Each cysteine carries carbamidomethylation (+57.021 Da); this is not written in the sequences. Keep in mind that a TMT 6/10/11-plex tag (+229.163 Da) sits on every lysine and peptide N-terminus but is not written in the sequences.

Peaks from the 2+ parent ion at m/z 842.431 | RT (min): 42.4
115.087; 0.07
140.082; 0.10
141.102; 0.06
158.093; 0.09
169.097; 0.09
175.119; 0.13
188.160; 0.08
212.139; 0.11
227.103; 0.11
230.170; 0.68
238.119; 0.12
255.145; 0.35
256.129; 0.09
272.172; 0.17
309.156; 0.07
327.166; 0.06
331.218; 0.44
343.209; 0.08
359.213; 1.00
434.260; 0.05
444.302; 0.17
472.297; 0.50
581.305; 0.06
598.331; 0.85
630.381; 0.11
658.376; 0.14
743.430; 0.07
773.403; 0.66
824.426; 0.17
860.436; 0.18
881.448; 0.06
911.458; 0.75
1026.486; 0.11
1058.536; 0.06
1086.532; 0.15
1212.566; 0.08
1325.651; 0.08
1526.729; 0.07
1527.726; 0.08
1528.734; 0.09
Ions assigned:
ion	m/z
y1 +R	175.119
y2 +P	272.172
y3 +A	343.209
y6 +PAS	598.331
y8 +PE	824.426
y9 +S	911.458
y10 +D	1026.486
y11 +W	1212.566
y12 +L	1325.651
b1 +E	359.213
b2 +L	472.297
b3 +W	658.376
b4 +D	773.403
b5 +S	860.436
b7 +PE	1086.532
y1-NH3	158.093
y2-NH3	255.145
y6-NH3	581.305
a1	331.218
a2	444.302
a3	630.381
a7	1058.536
PA-CO internal	141.102
PA internal	169.097
PE internal	227.103
PAS-H2O internal	238.119
PAS internal	256.129
PASA internal	327.166
tag ion	230.170
Candidate: ELWDSPEPASAPR (99%)
Modified residues: only the fixed ones | Bond coverage: 9 of 12 | Protein: FH1/FH2 domain-containing protein 1 (Fhod1, Q6P9Q4) | Protein positions: 486-498 | Measured neutral mass: 1682.847 Da

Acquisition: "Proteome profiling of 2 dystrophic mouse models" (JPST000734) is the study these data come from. Species: Mus musculus. Muscle cryosections lysed in SDS, filter-aided digestion with trypsin, TMT10plex labelling, IPG-IEF pH 3.7-4.9 peptide fractionation; nanoLC C18 with DMSO/formic acid gradient, Q Exactive data-dependent top-5 HCD. Sample details: strain: C57BL/6 background; material: tibialis anterior muscle; health: mixed: healthy and Duchenne muscular dystrophy models; multiplexed genotypes: wild type, mdx, mdx52 (3 mice each); fraction: IEF fraction 22. Peptides were produced with trypsin as the protease. The instrument was Q Exactive, and the fragmentation method was HCD.